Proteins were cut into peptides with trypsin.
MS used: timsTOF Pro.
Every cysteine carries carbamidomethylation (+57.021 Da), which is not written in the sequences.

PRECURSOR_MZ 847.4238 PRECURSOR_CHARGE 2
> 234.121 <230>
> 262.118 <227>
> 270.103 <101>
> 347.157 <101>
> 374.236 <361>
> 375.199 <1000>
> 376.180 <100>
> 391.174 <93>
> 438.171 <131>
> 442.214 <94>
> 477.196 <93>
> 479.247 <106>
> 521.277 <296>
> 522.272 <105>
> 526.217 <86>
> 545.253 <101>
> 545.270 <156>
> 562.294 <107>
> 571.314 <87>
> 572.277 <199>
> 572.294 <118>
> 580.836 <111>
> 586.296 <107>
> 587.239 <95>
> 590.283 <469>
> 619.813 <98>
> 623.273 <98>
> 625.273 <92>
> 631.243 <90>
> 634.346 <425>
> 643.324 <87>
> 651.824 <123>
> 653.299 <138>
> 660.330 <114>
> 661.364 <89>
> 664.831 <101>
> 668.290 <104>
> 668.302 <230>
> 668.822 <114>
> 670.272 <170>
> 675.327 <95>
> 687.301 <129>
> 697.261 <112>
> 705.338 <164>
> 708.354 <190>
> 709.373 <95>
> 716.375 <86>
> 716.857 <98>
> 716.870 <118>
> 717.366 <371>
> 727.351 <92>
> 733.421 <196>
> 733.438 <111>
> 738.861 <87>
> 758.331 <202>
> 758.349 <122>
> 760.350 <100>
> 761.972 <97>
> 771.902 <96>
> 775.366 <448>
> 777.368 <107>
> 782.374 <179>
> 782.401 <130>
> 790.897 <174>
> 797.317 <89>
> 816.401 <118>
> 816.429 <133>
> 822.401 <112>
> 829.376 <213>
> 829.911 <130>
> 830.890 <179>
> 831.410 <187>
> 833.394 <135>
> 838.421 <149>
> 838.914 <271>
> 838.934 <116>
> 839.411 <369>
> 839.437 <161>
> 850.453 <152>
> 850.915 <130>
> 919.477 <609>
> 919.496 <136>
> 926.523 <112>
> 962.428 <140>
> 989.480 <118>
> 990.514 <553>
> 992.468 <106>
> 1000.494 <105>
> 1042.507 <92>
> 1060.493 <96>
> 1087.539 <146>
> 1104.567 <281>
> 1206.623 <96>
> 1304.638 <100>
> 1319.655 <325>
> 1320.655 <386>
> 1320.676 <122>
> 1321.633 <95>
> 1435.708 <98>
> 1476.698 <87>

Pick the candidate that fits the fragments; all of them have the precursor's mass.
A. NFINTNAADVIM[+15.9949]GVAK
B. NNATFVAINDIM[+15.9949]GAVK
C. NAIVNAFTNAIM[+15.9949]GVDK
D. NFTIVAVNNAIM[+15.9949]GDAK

Pick A, NFINTNAADVIM[+15.9949]GVAK. Compare the matched b and y ions: 15 for A, 3 for B, 0 for C and 3 for D.

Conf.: very strong
Peak annotations: 374.236 is y4, 521.277 is y5, 634.346 is y6, 733.421 is y7, 919.496 is y9, 990.514 is y10, 1104.567 is y11, 1319.655 is y13, 660.330 is y13 2+, 716.870 is y14 2+, 262.118 is b2, 375.199 is b3, 590.283 is b5, 775.366 is b7, 1060.493 is b10, 1476.698 is b14, 831.410 is y8-NH3, 926.523 is y10-CH4SO, 1087.539 is y11-NH3, 651.824 is y13-NH3 2+, 708.354 is y14-NH3 2+, 572.277 is b5-H2O, 687.301 is b6-NH3, 758.349 is b7-NH3, 829.376 is b8-NH3, 234.121 is a2, 562.294 is a5, 838.421 is prec-H2O 2+, 838.914 is prec-NH3 2+, 839.411 is prec-NH3 2+ M+1, 1320.655 is y13 M+1